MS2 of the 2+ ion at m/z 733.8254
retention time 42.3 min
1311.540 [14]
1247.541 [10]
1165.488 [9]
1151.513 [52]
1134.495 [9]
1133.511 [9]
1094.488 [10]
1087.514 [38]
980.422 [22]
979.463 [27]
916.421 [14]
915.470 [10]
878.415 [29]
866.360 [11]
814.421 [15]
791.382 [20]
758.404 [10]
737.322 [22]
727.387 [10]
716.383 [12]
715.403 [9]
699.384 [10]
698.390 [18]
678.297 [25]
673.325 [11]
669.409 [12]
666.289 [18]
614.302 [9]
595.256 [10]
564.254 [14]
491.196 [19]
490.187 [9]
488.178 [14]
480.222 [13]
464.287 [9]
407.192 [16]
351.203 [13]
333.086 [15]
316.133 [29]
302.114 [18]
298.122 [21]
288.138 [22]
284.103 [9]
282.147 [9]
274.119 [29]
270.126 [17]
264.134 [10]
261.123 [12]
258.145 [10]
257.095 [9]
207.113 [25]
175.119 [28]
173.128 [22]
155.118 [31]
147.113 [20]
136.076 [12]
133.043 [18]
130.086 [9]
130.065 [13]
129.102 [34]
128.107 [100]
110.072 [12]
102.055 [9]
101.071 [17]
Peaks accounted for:
101.071 Imm-Q
128.107 a1
133.043 Imm-C(cam)
175.119 y1
288.138 a2
298.122 b2-H2O
316.133 b2
333.086 int. C(cam)GD
488.178 b4
564.254 y4
614.302 y5-CH4SO
678.297 y5
727.387 y6-CH4SO
791.382 y6
814.421 y7-CH4SO
878.415 y7
979.463 y8
1087.514 y10-CH4SO
1094.488 y9
1133.511 y10-H2O
1134.495 y10-NH3
1151.513 y10
1247.541 y11-CH4SO
1311.540 y11
Candidate: (ac)-LC(cam)GDTSLNNM(ox)QR
Confidence: 0.80
Observed mass: 1465.636 Da

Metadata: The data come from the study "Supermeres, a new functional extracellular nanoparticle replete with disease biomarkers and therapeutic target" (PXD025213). Species sampled: Homo sapiens. Enzyme used for proteolysis: trypsin. Which instrument and fragmentation? Q Exactive Plus and HCD.